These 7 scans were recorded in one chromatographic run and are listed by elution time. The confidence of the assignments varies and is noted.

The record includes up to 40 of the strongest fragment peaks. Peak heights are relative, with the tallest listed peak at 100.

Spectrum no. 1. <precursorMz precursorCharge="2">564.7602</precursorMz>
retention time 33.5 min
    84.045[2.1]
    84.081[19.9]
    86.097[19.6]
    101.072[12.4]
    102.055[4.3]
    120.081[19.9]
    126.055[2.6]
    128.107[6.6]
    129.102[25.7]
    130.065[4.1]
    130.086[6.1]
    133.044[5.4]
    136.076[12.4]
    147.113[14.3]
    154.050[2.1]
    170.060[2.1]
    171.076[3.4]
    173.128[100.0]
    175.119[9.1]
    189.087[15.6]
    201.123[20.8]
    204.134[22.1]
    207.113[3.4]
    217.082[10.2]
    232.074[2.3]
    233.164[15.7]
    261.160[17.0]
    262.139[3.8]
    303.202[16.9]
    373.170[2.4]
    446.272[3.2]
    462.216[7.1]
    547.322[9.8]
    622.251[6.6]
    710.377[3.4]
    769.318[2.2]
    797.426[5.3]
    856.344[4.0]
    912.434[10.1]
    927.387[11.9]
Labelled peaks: 84.045 is immonium E-H2O, 84.081 is immonium K-NH3, 102.055 is immonium E, 120.081 is immonium F, 129.102 is y1-H2O, 130.086 is y1-NH3, 133.044 is immonium C(cam), 147.113 is y1, 173.128 is a2, 201.123 is b2, 232.074 is int. C[+57.0215]A, 262.139 is y2, 373.170 is y3-H2O, 462.216 is y4, 622.251 is y5, 769.318 is y6, 856.344 is y7, 927.387 is y8
Sequences that fit:
* TVASFC[+57.0215]AEDK selected as M+1 [fairly confident]
Stretches of unproven order: T1-V2, A7-E8

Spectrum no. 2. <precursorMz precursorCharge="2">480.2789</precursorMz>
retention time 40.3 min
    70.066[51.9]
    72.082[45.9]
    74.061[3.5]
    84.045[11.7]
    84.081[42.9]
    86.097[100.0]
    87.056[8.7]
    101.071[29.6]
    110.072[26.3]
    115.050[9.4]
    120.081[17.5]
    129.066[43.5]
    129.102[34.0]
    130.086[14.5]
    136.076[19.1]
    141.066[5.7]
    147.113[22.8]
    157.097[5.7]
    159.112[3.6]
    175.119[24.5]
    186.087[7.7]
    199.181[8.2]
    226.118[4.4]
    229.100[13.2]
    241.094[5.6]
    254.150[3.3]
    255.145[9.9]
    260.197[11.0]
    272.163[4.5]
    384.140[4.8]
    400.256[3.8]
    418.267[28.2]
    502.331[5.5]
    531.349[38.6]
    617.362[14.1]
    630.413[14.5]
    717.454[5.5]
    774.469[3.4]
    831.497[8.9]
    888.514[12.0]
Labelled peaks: 72.082 is immonium V, 74.061 is immonium T, 84.081 is immonium K-NH3, 86.097 is immonium L/I, 87.056 is int. GG-CO, 101.071 is a2, 115.050 is int. GG, 129.066 is b2, 129.102 is y1-H2O, 130.086 is y1-NH3, 147.113 is y1, 186.087 is b3, 260.197 is y2, 400.256 is y4-H2O, 418.267 is y4, 531.349 is y5, 630.413 is y6, 717.454 is y7, 774.469 is y8, 831.497 is y9, 888.514 is y10
Sequences that fit:
* AGGGSVLGTIK [confident]
Stretches of unproven order: G8-T9

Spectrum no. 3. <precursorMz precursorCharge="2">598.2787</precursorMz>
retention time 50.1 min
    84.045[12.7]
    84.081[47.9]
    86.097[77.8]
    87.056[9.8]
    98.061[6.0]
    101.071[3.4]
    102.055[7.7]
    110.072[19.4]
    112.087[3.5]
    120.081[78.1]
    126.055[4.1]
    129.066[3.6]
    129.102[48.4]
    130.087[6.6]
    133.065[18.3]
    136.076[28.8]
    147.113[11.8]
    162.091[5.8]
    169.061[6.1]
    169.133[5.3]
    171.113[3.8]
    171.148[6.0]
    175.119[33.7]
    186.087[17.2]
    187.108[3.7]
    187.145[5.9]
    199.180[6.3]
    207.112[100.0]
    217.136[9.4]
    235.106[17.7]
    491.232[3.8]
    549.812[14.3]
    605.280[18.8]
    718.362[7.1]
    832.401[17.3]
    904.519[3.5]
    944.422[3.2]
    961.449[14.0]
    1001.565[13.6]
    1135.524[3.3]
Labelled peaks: 84.045 is immonium E-H2O, 86.097 is immonium L/I, 87.056 is immonium N, 102.055 is immonium E, 112.087 is immonium R-NH3, 120.081 is immonium F, 175.119 is y1, 207.112 is a2, 235.106 is b2, 491.232 is y3, 605.280 is y4, 718.362 is y5, 832.401 is y6, 944.422 is y7-NH3, 961.449 is y7
Sequences that fit:
* SFENLNNW[+15.9949]R [leaning]

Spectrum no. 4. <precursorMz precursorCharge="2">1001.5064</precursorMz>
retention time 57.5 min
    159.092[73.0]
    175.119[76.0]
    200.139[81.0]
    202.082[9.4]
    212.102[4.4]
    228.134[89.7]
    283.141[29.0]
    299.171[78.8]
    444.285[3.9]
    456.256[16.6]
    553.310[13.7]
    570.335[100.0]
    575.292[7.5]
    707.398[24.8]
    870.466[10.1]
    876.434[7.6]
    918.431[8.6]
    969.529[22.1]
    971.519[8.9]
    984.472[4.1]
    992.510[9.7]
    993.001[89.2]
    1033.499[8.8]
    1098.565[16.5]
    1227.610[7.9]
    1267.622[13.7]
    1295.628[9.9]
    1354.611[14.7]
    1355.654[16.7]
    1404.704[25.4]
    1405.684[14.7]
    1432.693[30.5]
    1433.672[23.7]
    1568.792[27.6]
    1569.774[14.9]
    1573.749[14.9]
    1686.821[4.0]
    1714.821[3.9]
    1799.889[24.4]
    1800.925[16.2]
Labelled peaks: no assignments
Sequences that fit: unknown

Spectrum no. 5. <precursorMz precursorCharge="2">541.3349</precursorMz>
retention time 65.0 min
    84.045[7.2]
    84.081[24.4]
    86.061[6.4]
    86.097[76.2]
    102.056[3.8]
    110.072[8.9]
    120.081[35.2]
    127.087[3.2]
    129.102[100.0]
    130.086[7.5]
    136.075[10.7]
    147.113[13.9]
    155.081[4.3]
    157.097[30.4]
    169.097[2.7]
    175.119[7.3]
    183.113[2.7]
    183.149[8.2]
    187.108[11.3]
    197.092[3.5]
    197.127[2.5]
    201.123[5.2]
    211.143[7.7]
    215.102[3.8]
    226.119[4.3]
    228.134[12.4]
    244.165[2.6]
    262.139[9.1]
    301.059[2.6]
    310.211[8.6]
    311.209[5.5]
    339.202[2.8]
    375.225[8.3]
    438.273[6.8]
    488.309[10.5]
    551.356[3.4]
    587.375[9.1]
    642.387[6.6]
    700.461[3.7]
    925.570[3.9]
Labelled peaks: 84.081 is immonium K-NH3, 86.097 is immonium L/I, 127.087 is int. GP-CO, 129.102 is a2, 130.086 is y1-NH3, 147.113 is y1, 155.081 is int. GP, 157.097 is b2, 183.149 is int. PL-CO, 211.143 is int. PL, 226.119 is int. AGP, 228.134 is b3, 262.139 is y2, 310.211 is int. PLV, 339.202 is int. AGPL, 375.225 is y3, 488.309 is y4, 587.375 is y5, 700.461 is y6, 925.570 is y9
Sequences that fit:
* GVAGPLVILDK [confident]
Stretches of unproven order: G1-V2, G4-P5

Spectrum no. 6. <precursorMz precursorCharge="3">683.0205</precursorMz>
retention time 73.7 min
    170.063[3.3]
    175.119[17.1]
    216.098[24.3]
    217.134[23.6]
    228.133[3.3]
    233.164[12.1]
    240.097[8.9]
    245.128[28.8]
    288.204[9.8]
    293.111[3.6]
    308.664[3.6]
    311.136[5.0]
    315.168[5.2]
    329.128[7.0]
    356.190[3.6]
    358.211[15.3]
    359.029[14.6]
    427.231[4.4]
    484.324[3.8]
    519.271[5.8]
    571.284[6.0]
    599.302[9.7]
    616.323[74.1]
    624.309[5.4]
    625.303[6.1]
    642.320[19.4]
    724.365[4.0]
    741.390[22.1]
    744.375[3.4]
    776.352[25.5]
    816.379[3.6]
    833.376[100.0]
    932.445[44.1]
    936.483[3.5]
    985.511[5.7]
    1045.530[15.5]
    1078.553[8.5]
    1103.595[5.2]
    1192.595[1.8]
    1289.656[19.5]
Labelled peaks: 175.119 is y1, 216.098 is b2, 217.134 is int. PF-CO, 228.133 is int. QV, 245.128 is int. PF, 288.204 is y2, 308.664 is y5++, 315.168 is b3, 329.128 is int. C[+57.0215]PA, 356.190 is int. QVQ, 358.211 is int. IPF, 427.231 is int. VQQA, 519.271 is y4, 571.284 is b5, 599.302 is y5-NH3, 616.323 is y5, 624.309 is b6-H2O, 642.320 is b6, 776.352 is y6, 833.376 is y7, 932.445 is y8, 1045.530 is y9, 1192.595 is y10, 1289.656 is y11
Sequences that fit:
* SQVQQAIPFIVGC[+57.0215]PAC[+57.0215]LR selected as M+3 [confident]
Stretches of unproven order: S1-Q2, A15-C16

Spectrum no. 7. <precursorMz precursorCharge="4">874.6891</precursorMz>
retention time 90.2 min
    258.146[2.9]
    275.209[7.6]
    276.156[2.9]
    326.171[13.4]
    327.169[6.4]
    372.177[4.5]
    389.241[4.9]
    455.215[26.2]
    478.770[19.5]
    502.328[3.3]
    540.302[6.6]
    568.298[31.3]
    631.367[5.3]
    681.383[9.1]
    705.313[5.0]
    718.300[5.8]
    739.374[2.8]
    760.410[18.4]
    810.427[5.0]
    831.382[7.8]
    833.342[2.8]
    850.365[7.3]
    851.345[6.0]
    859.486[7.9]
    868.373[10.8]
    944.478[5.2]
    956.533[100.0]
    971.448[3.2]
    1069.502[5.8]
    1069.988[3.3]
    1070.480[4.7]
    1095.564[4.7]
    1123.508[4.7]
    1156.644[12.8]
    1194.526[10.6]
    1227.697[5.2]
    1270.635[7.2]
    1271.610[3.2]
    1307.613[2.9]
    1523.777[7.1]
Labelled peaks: 258.146 is y2-H2O, 276.156 is y2, 326.171 is int. PVE, 372.177 is int. EEL, 389.241 is y3, 455.215 is int. PVEE, 478.770 is y8++, 502.328 is y4, 568.298 is int. PVEEL, 631.367 is y5, 681.383 is int. PVEELI, 705.313 is b7, 760.410 is y6, 850.365 is b8-H2O, 851.345 is b8-NH3, 859.486 is y7, 868.373 is b8, 956.533 is y8, 1156.644 is y10, 1227.697 is y11
Sequences that fit:
* LGMGTNMYP[+15.9949]SAALLGTDKDSNIASIPVEELIEK selected as M+2 [fairly confident]
Stretches of unproven order: L1-M7, P9-I22, S24-I25, E32-K33

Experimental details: The analysed material came from Arabidopsis thaliana. The sample: strain: Col-0; material: roots; treatment: naphthyl acetic acid; dose: 5 µM; time: 3 days after treatment (17 days growth); medium: 0.3x Murashige and Skoog, 1% sucrose, liquid; extract: anti-GFP co-immunoprecipitation of crosslinked microsomes. The proteins were cleaved with trypsin. MS/MS acquired on Q Exactive.